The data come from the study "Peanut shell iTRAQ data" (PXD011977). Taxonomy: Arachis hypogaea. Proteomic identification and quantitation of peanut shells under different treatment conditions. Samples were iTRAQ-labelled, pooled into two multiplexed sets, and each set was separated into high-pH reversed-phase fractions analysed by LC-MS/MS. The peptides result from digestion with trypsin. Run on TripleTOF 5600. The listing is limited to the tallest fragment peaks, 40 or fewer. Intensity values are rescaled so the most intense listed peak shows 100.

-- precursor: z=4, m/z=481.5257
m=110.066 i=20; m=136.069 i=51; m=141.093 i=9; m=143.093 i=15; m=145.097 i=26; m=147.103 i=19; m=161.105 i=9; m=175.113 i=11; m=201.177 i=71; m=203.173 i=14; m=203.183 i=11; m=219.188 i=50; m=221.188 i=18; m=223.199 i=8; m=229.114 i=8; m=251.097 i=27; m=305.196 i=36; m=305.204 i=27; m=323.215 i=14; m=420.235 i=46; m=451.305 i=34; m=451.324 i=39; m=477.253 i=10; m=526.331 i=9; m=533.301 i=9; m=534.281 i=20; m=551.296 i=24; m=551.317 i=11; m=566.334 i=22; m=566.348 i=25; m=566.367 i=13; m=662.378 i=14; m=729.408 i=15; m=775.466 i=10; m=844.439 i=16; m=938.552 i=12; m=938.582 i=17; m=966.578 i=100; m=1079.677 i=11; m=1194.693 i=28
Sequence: (+304.21)-DGGK(+304.21)IDYDK(+304.21) - 0.99
Explained intensity: 35% | Bond coverage: 8 of 8 | Neutral mass: 1922.074 Da | Order not shown by the fragments: none
Peak annotations: 451.324 y1 | 566.348 y2 | 729.408 y3 | 844.439 y4 | 420.235 b1 | 477.253 b2 | 534.281 b3 | 966.578 b4 | 1079.677 b5 | 1194.693 b6 | 938.582 a4